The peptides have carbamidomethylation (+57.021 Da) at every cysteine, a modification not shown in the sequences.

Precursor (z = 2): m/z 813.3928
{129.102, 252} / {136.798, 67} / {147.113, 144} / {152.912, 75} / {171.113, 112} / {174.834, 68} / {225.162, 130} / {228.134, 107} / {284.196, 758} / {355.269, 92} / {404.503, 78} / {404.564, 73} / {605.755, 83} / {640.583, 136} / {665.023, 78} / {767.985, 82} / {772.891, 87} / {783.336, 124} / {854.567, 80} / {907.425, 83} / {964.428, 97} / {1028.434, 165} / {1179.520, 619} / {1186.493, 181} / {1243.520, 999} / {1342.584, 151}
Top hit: IGIVGGTGGMGEGFAM(ox)R - 0.85
Chemical formula: C68H112N20O22S2 | Precursor mass error: +0.6 ppm | Intensity explained: 65% | From protein: Putative NADPH-dependent F420 reductase (NVIE_027500, A0A060HVF9) | Residues: 22-38 | Measured neutral mass: 1624.771 Da
Interpreted peaks: {"171.113": "b2", "284.196": "b3", "783.336": "y7", "964.428": "y10-CH4SO", "1028.434": "y10", "1179.520": "y13-CH4SO", "1186.493": "y12", "1243.520": "y13", "1342.584": "y14"}

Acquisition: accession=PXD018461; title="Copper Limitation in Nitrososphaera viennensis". The sample material stems from Nitrososphaera viennensis EN76. Recorded for this sample: strain: EN76; material: cells; treatment: copper limitation (TETA chelator); time: 13 days; extract: TRIzol protein extract. Digest: trypsin. Instrument used: Q Exactive Plus. Charge deconvolution was applied to those fragments whose charge was readable.